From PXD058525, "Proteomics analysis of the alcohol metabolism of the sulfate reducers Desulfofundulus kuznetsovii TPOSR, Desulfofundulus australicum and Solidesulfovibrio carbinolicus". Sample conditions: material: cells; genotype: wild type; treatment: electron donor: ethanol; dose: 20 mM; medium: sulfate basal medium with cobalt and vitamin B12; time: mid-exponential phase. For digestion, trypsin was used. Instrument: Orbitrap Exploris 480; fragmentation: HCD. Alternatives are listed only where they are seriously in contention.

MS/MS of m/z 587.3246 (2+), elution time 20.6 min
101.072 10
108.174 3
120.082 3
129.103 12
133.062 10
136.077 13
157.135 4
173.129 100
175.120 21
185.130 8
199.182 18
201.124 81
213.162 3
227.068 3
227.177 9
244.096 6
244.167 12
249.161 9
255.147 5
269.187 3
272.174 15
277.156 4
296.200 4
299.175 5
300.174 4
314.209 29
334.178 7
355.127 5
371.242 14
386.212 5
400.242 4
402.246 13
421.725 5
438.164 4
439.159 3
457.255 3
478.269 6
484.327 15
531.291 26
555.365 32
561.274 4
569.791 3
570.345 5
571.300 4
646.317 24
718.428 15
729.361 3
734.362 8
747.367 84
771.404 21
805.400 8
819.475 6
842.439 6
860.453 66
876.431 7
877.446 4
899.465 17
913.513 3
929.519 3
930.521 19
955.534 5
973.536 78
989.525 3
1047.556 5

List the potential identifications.
TVLLTDEGVAR
Confidence: good, 90%

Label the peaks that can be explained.
y1: 175.120
y4: 402.246
y5: 531.291
y6: 646.317
y7: 747.367
y8: 860.453
y9: 973.536
b2: 201.124
b3: 314.209
y7-18: 729.361
y8-18: 842.439
y8-18^2: 421.725
y9-18: 955.534
y9-18^2: 478.269
b3-18: 296.200
a2: 173.129
internal LL-28: 199.182
internal VL: 213.162
internal LL: 227.177

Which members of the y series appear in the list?
y1, y4, y5, y6, y7, y8 and y9.

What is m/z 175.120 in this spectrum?
m/z 175.120 represents y1, namely the last residue (R), charge 1+.